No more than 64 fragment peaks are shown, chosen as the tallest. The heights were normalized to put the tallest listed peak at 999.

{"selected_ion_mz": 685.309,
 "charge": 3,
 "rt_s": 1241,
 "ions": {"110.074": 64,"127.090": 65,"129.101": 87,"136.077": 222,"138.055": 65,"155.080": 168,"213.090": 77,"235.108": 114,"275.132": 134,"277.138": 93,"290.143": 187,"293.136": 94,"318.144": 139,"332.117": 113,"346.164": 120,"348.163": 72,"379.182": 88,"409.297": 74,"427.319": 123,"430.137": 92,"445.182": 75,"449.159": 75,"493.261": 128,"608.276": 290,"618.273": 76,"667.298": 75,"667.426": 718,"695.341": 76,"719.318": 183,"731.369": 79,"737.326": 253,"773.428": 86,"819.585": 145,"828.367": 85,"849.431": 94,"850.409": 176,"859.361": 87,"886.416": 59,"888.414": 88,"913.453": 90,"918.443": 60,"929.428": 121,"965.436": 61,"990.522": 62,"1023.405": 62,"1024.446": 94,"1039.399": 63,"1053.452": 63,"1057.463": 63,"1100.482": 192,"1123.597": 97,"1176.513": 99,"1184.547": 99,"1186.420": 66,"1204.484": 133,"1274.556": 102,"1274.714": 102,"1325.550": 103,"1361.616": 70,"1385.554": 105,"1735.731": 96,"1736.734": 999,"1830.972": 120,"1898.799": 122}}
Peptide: GPYPDYSSSSYIEDSIHH (near certain)
Modifications: none
Chemical formula: C91H124N22O33
Calculated monoisotopic mass: 2052.8701 Da
Explained intensity: 45%
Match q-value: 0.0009
From protein: Bone morphogenetic protein receptor type-2 (BMPR2, Q13873)
Residues: 541-558
Organism: Homo sapiens
Neutral mass: 2052.905 Da
Order taken from the database: G1-P2, P4-Y6, S10-Y11, S15-I16
Ion assignments: 293.136 -> y2, 493.261 -> y4, 608.276 -> y5, 737.326 -> y6, 850.409 -> y7, 1100.482 -> y9, 1274.556 -> y11, 1361.616 -> y12, 1736.734 -> y15, 155.080 -> b2, 318.144 -> b3, 1204.484 -> b11, 1898.799 -> b17, 719.318 -> y6-H2O, 1023.405 -> b10-H2O, 127.090 -> a2, 290.143 -> a3, 213.090 -> PD internal, 110.074 -> Imm-H, 136.077 -> Imm-Y

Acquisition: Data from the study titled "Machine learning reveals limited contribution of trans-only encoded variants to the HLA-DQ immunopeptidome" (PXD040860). The sample originates from Homo sapiens. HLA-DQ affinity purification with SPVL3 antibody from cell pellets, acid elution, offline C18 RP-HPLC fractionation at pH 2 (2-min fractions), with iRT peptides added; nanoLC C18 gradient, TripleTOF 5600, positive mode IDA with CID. Conditions of this sample: run type: fraction series; strain: IHW09063; material: HLA-homozygous B lymphoblastoid cells; medium: RPMI with 15% fetal bovine serum and sodium pyruvate; extract: HLA-DQ-bound peptides (SPVL3 antibody affinity eluate); fraction: RP-HPLC fraction 20. Digestion enzyme: none used. Instrument = TripleTOF 5600.